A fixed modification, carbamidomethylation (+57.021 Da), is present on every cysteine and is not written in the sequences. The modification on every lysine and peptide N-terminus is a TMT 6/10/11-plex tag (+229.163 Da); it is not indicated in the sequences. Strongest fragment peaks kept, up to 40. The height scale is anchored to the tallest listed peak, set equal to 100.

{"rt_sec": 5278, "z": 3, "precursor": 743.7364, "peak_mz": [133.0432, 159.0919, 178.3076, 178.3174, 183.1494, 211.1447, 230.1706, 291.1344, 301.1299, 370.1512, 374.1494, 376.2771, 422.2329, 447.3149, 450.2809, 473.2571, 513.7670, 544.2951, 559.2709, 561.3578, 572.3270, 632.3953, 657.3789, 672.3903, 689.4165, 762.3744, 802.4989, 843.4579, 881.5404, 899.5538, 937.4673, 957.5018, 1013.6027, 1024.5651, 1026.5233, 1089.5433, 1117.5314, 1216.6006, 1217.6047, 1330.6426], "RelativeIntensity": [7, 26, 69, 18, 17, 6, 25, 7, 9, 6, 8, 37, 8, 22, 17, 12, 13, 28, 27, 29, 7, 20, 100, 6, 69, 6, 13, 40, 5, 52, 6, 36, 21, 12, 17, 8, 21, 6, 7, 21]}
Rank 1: NEALWNCVNPLGANAK (confidence 99%)
PTMs: only the fixed ones
Monoisotopic mass: 2228.1778 Da
Mass error: +4.3 ppm
Bond coverage: 14 of 15
Observed mass: 2228.187 Da
Stretches of unproven order: N1-E2
Peak labels: 376.2771 [y1], 447.3149 [y2], 561.3578 [y3], 632.3953 [y4], 689.4165 [y5], 802.4989 [y6], 899.5538 [y7], 450.2809 [y7++], 1013.6027 [y8], 473.2571 [b2], 544.2951 [b3], 657.3789 [b4], 843.4579 [b5], 957.5018 [b6], 1117.5314 [b7], 1216.6006 [b8], 1330.6426 [b9], 672.3903 [y5-NH3], 1089.5433 [a7], 183.1494 [int PL-CO], 211.1447 [int PL], 301.1299 [int WN], 374.1494 [int NCV], 133.0432 [Imm-C(cam)], 159.0919 [Imm-W], 230.1706 [intact tag], 1217.6047 [b8 13C]

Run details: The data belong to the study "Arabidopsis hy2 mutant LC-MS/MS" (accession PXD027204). The sample was prepared from Arabidopsis thaliana. Sample details: strain: Col-4; material: seedlings; genotype: wild type; medium: half-strength Murashige and Skoog, 1% sucrose, agar; fraction: 5. Proteins were digested with trypsin. The spectra come from Orbitrap Fusion Lumos, and fragmentation was by HCD.